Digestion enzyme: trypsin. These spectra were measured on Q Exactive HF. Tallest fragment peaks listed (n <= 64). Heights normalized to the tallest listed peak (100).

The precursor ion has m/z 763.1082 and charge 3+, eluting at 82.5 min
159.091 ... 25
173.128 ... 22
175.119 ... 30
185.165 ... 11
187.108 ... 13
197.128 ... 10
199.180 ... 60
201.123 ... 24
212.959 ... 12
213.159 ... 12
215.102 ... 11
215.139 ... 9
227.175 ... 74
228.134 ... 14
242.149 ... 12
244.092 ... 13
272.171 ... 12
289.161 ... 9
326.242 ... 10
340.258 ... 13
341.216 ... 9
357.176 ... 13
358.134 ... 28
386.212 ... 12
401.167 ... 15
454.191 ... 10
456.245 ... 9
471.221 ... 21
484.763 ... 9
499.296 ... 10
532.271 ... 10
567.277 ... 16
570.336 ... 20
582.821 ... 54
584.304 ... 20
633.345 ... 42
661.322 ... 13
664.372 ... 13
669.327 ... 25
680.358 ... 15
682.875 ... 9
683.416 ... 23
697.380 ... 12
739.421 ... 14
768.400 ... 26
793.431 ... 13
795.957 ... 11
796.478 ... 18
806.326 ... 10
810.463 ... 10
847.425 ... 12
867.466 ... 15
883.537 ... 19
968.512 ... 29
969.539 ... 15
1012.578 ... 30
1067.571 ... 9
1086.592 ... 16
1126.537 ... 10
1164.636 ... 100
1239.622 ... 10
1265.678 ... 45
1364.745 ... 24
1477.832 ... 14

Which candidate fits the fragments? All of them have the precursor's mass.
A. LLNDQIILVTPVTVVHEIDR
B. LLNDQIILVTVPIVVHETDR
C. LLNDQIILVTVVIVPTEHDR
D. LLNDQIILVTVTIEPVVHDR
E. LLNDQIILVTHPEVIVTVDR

LLNDQIILVTPVTVVHEIDR, candidate A.

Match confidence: confident, 99%
Peak annotations: 173.128 (int(VT-CO)); 175.119 (y_1); 185.165 (int(LV-CO)); 197.128 (int(PV)); 199.180 (a_2); 201.123 (int(VT)); 213.159 (int(LV)); 227.175 (b_2); 228.134 (int(LN)); 242.149 (int(QI)); 244.092 (int(DQ)); 326.242 (int(ILV)); 340.258 (int(IIL)); 341.216 (b_3); 357.176 (int(DQI)); 358.134 (int(NDQ)); 456.245 (b_4); 471.221 (int(LNDQ)); 484.763 (y_8++); 532.271 (y_4); 567.277 (b_5-NH3); 582.821 (y_10++); 584.304 (b_5); 633.345 (y_11++); 669.327 (y_5); 680.358 (b_6-NH3); 682.875 (y_12++); 697.380 (b_6); 739.421 (y_13++); 768.400 (y_6); 793.431 (b_7-NH3); 795.957 (y_14++); 810.463 (b_7); 867.466 (y_7); 968.512 (y_8); 1067.571 (y_9); 1164.636 (y_10); 1265.678 (y_11); 1364.745 (y_12); 1477.832 (y_13)
Likely also present: DVADIESILALNPR, 2+, precursor 763.41. Ions: 215.102 (b_2); 272.171 (y_2); 386.212 (y_3); 401.167 (b_4); 499.296 (y_4); 570.336 (y_5); 683.416 (y_6); 883.537 (y_8); 1012.578 (y_9)